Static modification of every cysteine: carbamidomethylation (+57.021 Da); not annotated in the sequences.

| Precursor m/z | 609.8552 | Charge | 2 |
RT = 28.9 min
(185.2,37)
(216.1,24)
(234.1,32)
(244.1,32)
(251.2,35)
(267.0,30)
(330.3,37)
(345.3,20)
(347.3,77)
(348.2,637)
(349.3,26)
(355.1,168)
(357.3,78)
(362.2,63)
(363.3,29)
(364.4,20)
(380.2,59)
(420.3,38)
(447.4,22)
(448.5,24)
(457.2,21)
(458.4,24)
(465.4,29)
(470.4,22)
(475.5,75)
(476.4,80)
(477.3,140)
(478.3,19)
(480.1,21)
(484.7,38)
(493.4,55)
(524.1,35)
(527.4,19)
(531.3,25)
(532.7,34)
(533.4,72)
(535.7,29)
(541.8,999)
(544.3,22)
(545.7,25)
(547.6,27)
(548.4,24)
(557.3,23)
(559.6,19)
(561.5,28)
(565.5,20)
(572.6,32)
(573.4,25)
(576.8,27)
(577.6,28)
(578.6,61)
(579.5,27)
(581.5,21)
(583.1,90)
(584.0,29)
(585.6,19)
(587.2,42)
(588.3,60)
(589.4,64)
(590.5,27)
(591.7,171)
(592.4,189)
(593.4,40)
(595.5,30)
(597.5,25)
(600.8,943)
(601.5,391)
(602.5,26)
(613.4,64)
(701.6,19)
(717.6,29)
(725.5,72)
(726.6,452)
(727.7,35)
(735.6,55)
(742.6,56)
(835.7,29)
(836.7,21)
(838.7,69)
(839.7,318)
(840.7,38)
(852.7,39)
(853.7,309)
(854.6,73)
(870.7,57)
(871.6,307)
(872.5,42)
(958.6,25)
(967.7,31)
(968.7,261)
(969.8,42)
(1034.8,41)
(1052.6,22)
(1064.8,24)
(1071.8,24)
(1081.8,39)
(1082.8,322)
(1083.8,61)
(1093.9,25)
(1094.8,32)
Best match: K[+8.0142]NEIIK[+8.0142]EYR[+10.0083], almost certain
Mods: a heavy SILAC label on K1, a heavy SILAC label on K6 and a heavy SILAC label on R9; Calculated mass: 1217.6978 Da; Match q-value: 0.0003; Protein: Small ribosomal subunit protein uS15 (rpsO, A6QGH2); Stretches of unproven order: none
Peak annotations:
m/z 185.2: y1
m/z 348.2: y2
m/z 477.3: y3
m/z 613.4: y4
m/z 726.6: y5
m/z 839.7: y6
m/z 968.7: y7
m/z 1082.8: y8
m/z 541.8: y8++
m/z 380.2: b3
m/z 493.4: b4
m/z 742.6: b6
m/z 871.6: b7
m/z 330.3: y2-H2O
m/z 595.5: y4-H2O
m/z 362.2: b3-H2O
m/z 475.5: b4-H2O
m/z 476.4: b4-NH3
m/z 589.4: b5-NH3
m/z 853.7: b7-H2O
m/z 600.8: prec-H2O++
m/z 478.3: y3 isotope
m/z 590.5: b5-NH3 isotope
m/z 727.7: y5 isotope
m/z 840.7: y6 isotope
m/z 872.5: b7 isotope
m/z 969.8: y7 isotope
m/z 1083.8: y8 isotope

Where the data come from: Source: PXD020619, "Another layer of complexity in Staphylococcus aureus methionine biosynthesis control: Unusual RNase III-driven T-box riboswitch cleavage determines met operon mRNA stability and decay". Organism of origin: Staphylococcus aureus subsp. aureus str. Newman. Digestion: trypsin. Peptides were fragmented with CID. Fragment tolerance: 0.5 m/z.